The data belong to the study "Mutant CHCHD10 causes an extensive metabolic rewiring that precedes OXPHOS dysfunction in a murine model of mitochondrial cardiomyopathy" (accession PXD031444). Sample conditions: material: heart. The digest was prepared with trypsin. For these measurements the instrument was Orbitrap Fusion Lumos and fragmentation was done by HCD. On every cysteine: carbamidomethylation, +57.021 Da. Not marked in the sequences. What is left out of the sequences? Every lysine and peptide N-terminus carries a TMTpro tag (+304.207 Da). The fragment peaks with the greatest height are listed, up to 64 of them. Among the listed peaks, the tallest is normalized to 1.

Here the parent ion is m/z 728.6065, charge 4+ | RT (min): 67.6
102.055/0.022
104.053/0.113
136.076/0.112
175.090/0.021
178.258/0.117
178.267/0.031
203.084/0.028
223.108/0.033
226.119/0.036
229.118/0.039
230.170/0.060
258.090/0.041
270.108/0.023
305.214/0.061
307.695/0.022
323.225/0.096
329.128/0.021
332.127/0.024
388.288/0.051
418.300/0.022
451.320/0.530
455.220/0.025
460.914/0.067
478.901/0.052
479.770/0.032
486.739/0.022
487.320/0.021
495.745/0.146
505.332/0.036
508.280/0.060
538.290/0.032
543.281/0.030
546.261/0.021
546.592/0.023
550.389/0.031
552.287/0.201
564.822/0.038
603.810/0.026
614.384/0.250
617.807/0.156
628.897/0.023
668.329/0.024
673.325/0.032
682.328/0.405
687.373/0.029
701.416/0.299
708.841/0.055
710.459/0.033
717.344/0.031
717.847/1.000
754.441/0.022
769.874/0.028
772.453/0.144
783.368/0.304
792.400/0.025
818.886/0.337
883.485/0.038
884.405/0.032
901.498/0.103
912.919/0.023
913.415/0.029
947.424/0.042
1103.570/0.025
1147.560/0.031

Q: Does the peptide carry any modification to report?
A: No modification to report.

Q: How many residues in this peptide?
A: Residue count: 22.

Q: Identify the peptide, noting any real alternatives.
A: {"ASSHSTDLMEAMAMGSVEASYK": 0.90}

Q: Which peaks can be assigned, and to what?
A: 451.320 is y1+; 614.384 is y2+; 307.695 is y2++; 701.416 is y3+; 772.453 is y4+; 901.498 is y5+; 687.373 is b4+; 495.745 is b7++; 1103.570 is b8+; 552.287 is b8++; 617.807 is b9++; 682.328 is b10++; 717.847 is b11++; 783.368 is b12++; 818.886 is b13++; 884.405 is b14++; 912.919 is b15++; 754.441 is y4-H2O+; 883.485 is y5-H2O+; 486.739 is b7-H2O++; 543.281 is b8-H2O++; 673.325 is b10-H2O++; 708.841 is b11-H2O++; 947.424 is b16-H2O++; 175.090 is internal AM-CO; 203.084 is internal AM; 229.118 is internal DL; 332.127 is internal MEA; 102.055 is imm E; 104.053 is imm M; 136.076 is imm Y; 305.214 is whole tag; 913.415 is b15++ isotope

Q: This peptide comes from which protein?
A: Isoform M1 of Pyruvate kinase PKM (Pkm, P52480-2), residues 401 to 422.

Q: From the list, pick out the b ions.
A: b4, b7, b8, b9, b10, b11, b12, b13, b14 and b15.

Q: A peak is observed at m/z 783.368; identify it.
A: m/z 783.368: b12++, the first 12 residues (ASSHSTDLMEAM), charge 2+.

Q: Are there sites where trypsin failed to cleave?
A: Missed sites: 0.